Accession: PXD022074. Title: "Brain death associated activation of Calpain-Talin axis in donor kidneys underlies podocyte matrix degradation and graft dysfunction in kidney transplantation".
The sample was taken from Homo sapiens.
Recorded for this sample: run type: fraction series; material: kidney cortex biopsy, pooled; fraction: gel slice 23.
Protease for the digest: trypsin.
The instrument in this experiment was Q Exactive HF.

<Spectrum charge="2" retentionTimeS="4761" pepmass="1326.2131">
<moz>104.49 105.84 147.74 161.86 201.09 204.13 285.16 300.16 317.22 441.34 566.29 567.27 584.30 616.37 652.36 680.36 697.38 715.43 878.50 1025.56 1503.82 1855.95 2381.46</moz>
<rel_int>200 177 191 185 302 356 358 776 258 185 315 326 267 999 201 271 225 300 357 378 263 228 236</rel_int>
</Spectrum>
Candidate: EAVLNGLVATEVLMWFYVGEIIGK - probable
Mods: none; Molecular formula: C125H195N27O34S; Theoretical neutral mass: 2650.4080 Da; Precursor error: +1.4 ppm; From protein: ATP synthase F(0) complex subunit g, mitochondrial (ATP5MG, O75964); Order not shown by the fragments: E1-A2, L4-G6, A9-W15, G19-I21, G23-K24
What each peak is: [(616.37, "y6"), (300.16, "b3"), (1025.56, "y9"), (285.16, "internal-LNG"), (878.50, "y8"), (204.13, "y2"), (567.27, "b6-17"), (566.29, "b6-18"), (201.09, "b2"), (715.43, "y7"), (680.36, "b7-17"), (584.30, "b6"), (317.22, "y3"), (1855.95, "y16"), (697.38, "b7")]